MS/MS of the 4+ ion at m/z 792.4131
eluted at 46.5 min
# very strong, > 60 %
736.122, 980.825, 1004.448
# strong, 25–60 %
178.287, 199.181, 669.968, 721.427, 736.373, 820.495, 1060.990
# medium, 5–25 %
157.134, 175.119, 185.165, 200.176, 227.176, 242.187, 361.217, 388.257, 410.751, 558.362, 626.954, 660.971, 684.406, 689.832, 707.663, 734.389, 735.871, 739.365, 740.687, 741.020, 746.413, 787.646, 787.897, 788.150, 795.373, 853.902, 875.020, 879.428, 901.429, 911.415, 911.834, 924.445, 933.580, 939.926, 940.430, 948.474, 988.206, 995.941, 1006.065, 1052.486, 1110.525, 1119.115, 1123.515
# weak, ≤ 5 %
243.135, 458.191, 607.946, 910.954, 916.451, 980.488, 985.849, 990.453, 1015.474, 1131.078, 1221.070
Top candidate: ILPPDINSGLYHFHVNDDGEIVYGIGAIK
Certainty: probable, 90%
Precursor error: +3.1 ppm
Explained intensity: 49%
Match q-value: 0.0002
Protein: DNA polymerase III subunit alpha (dnaE, Q8X8X5)
Position in protein: 811-839
Stretches of unproven order: P4-F13, H14-E20, G24-I25, G26-K29
Peak identities:
y_27(3+)	980.825
y_27(4+) iso1	736.122
y_7	721.427
y_27(4+) iso2	736.373
y_8	820.495
a_2	199.181
b_2	227.176
y_2-18	242.187
y_6	558.362
y_27(4+)	735.871
y_26(3+)	948.474
y_9	933.580
p-17(4+)	788.150
b_13(2+)	734.389
y_4	388.257
y_7(2+)	361.217
y_8(2+)	410.751
b_7-17	746.413

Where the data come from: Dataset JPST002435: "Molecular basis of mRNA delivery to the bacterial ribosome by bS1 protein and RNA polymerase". organism=Escherichia coli. The study examines how the 30S ribosomal subunit is recruited to mRNAs by ribosomal protein bS1 and RNA polymerase, combining cryo-EM, single-molecule fluorescence and whole-cell cross-linking mass spectrometry. These runs are peptide size-exclusion fractions of one cross-linked E. coli sample enriched by RNA polymerase (RpoB) pull-down, each injected once or twice. Sample details: fraction: peptide SEC fraction 6. Digestion was done with trypsin. Measured on Orbitrap Fusion Lumos (HCD).